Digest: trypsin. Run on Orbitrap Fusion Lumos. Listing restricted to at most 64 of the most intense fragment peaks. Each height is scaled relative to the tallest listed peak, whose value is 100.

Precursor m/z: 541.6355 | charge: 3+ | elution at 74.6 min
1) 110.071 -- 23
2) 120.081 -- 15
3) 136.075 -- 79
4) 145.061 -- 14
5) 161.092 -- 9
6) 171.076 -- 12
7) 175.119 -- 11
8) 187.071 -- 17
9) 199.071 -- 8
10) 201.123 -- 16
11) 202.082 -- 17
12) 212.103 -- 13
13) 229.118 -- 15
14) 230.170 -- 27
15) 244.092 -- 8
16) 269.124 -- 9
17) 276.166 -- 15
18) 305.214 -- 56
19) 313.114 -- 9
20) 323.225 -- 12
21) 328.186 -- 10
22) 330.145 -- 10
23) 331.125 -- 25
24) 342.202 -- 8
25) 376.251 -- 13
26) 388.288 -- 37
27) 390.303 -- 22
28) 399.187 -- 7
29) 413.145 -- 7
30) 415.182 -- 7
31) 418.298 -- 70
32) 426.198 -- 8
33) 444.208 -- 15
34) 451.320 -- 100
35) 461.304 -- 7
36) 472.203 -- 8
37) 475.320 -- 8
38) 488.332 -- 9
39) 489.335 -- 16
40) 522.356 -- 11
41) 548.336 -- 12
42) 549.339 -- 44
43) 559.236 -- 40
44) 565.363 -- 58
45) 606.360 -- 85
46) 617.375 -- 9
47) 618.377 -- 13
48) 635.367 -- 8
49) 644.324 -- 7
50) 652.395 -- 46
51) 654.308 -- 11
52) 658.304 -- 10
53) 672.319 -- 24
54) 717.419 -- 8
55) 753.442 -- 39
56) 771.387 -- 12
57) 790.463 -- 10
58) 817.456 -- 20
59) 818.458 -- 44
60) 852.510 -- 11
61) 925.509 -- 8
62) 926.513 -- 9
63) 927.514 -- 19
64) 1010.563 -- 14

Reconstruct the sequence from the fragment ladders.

The precursor is at m/z 541.6355, its charge is 3+, and its neutral mass is 1621.885 Da.

y series from the C-terminal end, starting value H2O + H+ (19.018):
y1 451.320: +432.302 = K(+304.21)
y2 565.363: +114.043 = N
y3 652.395: +87.032 = S
y4 753.442: +101.047 = T
y5 852.510: +99.068 = V
Gap between the last y ion and the whole peptide (MH+): 770.38 = a stretch of undetermined residues

For the b series, read from the N-terminus and start from a proton (1.007):
b2 145.061: +144.054 = possibly G + S
b3 202.082: +57.021 = G
b4 331.125: +129.043 = E
b5 444.208: +113.083 = L/I
b6 559.236: +115.028 = D
b7 672.319: +113.083 = L/I
b8 771.387: +99.068 = V

Partial sequence: [144.054 Da]GELDLVVTSNK[TMTpro]. L stands for leucine or isoleucine, which have the same mass.

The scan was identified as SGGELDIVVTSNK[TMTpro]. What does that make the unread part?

The gap of 144.054 is SG, calculated 144.053.
Peptide mass: 1621.885 Da (calculated).

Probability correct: 0.99
Matched peaks:
451.32	y1 +K[TMTpro]
565.36	y2 +N
652.40	y3 +S
753.44	y4 +T
852.51	y5 +V
145.06	b2 +SG
202.08	b3 +G
331.13	b4 +E
444.21	b5 +L
559.24	b6 +D
672.32	b7 +I
771.39	b8 +V
548.34	y2-NH3
635.37	y3-NH3
313.11	b4-H2O
426.20	b5-H2O
654.31	b7-H2O
644.32	a7
244.09	internal GGE
328.19	internal DIV
342.20	internal LDI
415.18	internal GELD
305.21	tag ion